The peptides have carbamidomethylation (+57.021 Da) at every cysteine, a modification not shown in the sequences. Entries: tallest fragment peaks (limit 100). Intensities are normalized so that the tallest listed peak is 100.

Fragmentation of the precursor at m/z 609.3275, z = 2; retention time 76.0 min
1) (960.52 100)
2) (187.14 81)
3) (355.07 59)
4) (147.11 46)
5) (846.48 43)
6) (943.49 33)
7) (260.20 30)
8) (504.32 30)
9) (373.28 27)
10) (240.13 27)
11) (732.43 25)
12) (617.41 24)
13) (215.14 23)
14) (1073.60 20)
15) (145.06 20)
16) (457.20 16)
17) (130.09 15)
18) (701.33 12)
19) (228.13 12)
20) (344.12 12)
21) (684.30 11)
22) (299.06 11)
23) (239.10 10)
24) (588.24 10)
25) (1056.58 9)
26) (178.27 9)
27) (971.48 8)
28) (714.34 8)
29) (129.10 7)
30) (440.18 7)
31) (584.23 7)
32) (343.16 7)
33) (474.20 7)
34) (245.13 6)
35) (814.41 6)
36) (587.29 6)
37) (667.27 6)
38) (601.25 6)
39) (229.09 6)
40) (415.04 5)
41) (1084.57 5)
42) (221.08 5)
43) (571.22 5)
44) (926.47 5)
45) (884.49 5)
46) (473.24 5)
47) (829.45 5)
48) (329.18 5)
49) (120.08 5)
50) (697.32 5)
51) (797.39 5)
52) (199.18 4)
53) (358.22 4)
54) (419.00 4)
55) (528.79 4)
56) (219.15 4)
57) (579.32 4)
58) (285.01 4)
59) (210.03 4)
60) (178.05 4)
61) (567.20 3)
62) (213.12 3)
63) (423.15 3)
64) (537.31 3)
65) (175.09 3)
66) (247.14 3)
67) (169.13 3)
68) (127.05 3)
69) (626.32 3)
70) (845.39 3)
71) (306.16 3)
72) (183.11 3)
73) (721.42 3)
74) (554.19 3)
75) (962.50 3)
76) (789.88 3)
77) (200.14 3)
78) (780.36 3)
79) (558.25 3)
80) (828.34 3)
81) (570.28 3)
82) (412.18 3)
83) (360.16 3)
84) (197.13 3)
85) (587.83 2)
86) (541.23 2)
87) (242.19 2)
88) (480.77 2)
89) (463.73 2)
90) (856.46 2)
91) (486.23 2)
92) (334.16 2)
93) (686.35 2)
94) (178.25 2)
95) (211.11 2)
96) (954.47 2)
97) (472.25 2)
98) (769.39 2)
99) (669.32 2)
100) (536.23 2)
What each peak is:
147.11	y1
260.20	y2
373.28	y3
504.32	y4
617.41	y5
732.43	y6
846.48	y7
960.52	y8
480.77	y8²⁺
1073.60	y9
537.31	y9²⁺
145.06	b1
486.23	b4
714.34	b6
845.39	b7
129.10	y1-H2O
130.09	y1-NH3
242.19	y2-H2O
829.45	y7-NH3
943.49	y8-NH3
472.25	y8-NH3²⁺
1056.58	y9-NH3
528.79	y9-NH3²⁺
240.13	b2-H2O
584.23	b5-NH3
697.32	b6-NH3
686.35	a6
200.14	internal LN-CO
228.13	internal LN
229.09	internal NN
245.13	internal IM
343.16	internal NDI
344.12	internal NND
358.22	internal IML
360.16	internal DIM
457.20	internal LNND
473.24	internal DIML
474.20	internal NDIM
Best hit: [+43.0058]-TLNNDIMLIK (moderate) / [+43.0058]-TLNNDIMLLK (very low)

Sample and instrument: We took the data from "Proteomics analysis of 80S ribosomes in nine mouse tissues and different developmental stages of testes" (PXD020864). The origin of the sample is Mus musculus. Experimental condition: material: kidney; time: adult; extract: 80S ribosome (monosome) proteins. Cleavage enzyme: trypsin. Which instrument and fragmentation? Orbitrap Fusion Lumos and HCD.